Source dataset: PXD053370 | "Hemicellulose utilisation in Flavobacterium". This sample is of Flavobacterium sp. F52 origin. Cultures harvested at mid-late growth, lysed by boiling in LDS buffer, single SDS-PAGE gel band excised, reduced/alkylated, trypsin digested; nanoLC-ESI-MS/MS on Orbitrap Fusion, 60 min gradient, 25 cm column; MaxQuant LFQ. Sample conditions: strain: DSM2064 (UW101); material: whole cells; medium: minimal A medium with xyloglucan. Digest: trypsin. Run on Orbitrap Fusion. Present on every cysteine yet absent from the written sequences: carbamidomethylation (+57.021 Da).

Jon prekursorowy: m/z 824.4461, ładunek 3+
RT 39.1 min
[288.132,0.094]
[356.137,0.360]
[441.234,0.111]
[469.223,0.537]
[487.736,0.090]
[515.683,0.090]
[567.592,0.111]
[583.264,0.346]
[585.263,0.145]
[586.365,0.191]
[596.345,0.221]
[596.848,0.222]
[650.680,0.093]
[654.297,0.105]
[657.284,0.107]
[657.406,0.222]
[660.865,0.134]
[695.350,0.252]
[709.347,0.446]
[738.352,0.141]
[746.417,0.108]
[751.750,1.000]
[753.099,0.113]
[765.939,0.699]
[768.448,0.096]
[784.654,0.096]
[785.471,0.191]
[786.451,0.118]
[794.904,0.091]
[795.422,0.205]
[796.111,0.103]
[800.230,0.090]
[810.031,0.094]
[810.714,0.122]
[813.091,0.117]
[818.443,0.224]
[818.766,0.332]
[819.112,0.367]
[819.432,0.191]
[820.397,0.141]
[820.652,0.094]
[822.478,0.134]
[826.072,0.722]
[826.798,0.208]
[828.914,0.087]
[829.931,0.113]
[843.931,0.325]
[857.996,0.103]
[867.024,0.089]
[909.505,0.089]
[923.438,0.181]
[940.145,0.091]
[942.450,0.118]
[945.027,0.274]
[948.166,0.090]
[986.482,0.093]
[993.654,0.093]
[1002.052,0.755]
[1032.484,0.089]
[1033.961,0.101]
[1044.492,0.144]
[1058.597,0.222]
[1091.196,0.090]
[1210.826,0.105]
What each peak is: 356.137 b3, 469.223 b4, 583.264 b5, 586.365 y6, 596.345 y12 2+, 596.848 y12 2+ M+1, 654.297 b6, 657.406 y7, 660.865 y13 2+, 709.347 b13 2+, 751.750 y22 3+, 765.939 y15 2+, 768.448 y8-NH3, 785.471 y8, 818.443 p-H2O 3+, 818.766 p-NH3 3+, 822.478 y16 2+, 843.931 b16 2+, 909.505 y18 2+, 923.438 b9-H2O, 945.027 y19 2+, 1002.052 y20 2+, 1058.597 y21 2+
Candidates: {"SMHLNASSIPIEHGLVQAGIALGR": "99%"}
Mods: none
Calculated mass: 2470.3115 Da
Share of listed intensity explained: 57%
Cleavages seen: 13 of 23
Observed mass: 2470.316 Da
Residues whose order the peaks leave open: S1-M2, P10-I11, G14-V16, G19-R24